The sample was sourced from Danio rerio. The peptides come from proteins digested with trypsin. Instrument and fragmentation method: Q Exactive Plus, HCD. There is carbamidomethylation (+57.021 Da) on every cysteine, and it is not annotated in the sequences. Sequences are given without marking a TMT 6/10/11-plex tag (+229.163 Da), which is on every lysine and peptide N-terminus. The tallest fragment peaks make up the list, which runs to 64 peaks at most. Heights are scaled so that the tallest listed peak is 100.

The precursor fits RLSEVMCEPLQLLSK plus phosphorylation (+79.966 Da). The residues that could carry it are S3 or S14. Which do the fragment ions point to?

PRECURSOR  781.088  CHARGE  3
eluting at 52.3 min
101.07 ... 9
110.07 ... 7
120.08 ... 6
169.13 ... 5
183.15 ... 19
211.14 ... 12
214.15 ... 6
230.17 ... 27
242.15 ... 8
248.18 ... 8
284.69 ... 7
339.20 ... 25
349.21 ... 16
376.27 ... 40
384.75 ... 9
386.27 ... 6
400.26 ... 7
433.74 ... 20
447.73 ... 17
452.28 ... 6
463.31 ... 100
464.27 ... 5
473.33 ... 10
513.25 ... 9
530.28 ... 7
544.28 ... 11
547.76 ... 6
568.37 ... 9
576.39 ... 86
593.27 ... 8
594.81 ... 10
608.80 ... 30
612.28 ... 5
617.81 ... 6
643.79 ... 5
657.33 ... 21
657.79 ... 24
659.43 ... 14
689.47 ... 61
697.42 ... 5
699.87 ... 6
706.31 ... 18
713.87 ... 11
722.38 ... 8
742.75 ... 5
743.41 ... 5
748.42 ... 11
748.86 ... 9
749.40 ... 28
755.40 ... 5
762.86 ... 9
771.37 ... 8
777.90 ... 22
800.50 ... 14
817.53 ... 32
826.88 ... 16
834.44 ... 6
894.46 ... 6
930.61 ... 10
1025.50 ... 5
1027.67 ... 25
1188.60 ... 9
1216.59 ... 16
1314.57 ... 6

S3 fits y2 at 463.31, y3 at 576.39 and y4 at 689.47; the alternative, S14, fails to. RLS[Phospho]EVMCEPLQLLSK, with S3 as the site.

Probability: 99%
Peaks accounted for: y2 at 463.31 | y3 at 576.39 | y4 at 689.47 | y1 at 376.27 | y5 at 817.53 | b8-H3PO4 2+ at 608.80 | whole tag at 230.17 | y7 at 1027.67 | internal PLQ at 339.20 | b8 2+ at 657.79 | b11-H3PO4 2+ at 777.90 | b9-H3PO4 2+ at 657.33 | internal PL-CO at 183.15 | b9 2+ at 706.31 | b5 2+ at 447.73 | b8-H3PO4 at 1216.59 | b4-H3PO4 2+ at 349.21 | b11 2+ at 826.88 | y5-NH3 at 800.50 | internal PL at 211.14 | b10-H3PO4 2+ at 713.87 | b7-H3PO4 2+ at 544.28 | parent-H3PO4 3+ at 748.42 | y6 at 930.61 | b10 2+ at 762.86 | b3-H3PO4 at 568.37 | imm Q at 101.07 | b6 2+ at 513.25 | b7 2+ at 593.27 | internal LQ at 242.15 | y5-H2O 2+ at 400.26 | b3-H3PO4 2+ at 284.69 | b12-H3PO4 2+ at 834.44 | b1 at 386.27 | internal PLQL at 452.28 | b5 at 894.46 | b8 at 1314.57 | internal LQ-CO at 214.15 | b4-H3PO4 at 697.42 | b6-H3PO4 2+ at 464.27 | b6 at 1025.50